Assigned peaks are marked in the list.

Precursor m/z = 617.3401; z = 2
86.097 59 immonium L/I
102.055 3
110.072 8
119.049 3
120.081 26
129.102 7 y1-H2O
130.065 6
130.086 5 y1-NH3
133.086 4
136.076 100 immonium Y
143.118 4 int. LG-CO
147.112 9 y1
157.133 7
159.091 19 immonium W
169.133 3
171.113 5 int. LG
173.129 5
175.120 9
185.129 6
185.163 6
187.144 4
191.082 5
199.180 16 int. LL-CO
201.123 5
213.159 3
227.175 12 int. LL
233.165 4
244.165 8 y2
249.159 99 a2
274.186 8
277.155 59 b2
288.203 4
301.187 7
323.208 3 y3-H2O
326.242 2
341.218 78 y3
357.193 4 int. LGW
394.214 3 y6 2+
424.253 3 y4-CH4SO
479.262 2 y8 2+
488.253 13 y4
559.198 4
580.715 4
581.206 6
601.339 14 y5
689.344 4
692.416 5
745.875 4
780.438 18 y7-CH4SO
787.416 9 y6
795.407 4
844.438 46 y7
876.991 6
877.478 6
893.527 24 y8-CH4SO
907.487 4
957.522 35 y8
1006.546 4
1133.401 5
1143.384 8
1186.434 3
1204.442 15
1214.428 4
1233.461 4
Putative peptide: YLLGWLM(ox)PPK (prob. 99%)
Modified residues: oxidation on M7; Monoisotopic mass: 1232.6628 Da; Precursor mass error: +2.3 ppm; Intensity explained: 75%; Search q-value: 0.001; Organism: Arabidopsis thaliana; Precursor neutral mass: 1232.666 Da; Order taken from the database: Y1-L2

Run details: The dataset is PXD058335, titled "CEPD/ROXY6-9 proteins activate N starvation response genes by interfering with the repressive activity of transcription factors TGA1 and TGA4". The material is from Arabidopsis thaliana. Recorded for this sample: strain: Col-0; material: root; treatment: biotin 150 µM, 1 h; extract: streptavidin pull-down of biotinylated proteins. Enzyme used for proteolysis: trypsin. Mass spectrometer: Q Exactive HF. Note that fragments of known charge are reported as if singly charged.